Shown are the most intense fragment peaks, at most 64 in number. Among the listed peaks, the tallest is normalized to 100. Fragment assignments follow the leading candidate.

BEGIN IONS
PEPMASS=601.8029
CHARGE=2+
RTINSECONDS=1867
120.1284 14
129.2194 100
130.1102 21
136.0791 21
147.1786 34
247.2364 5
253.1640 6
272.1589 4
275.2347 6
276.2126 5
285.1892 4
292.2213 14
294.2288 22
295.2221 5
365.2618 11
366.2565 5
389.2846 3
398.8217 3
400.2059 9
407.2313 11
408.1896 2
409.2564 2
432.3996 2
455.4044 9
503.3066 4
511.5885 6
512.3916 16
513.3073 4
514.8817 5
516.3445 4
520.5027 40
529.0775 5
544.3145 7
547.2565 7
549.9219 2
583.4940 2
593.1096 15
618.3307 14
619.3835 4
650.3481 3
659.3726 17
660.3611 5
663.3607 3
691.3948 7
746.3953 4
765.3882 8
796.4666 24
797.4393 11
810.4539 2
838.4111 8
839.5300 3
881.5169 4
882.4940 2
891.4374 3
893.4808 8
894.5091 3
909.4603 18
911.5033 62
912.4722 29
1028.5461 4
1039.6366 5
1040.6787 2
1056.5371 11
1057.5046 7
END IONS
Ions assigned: no ion series assigned
Proposed peptide: YKDHFFAFK (low, 60%)
Measured neutral mass: 1201.591 Da

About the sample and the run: Recorded for this sample: run type: standard. Fragmentation was carried out by HCD. The sample consists of synthetic peptides.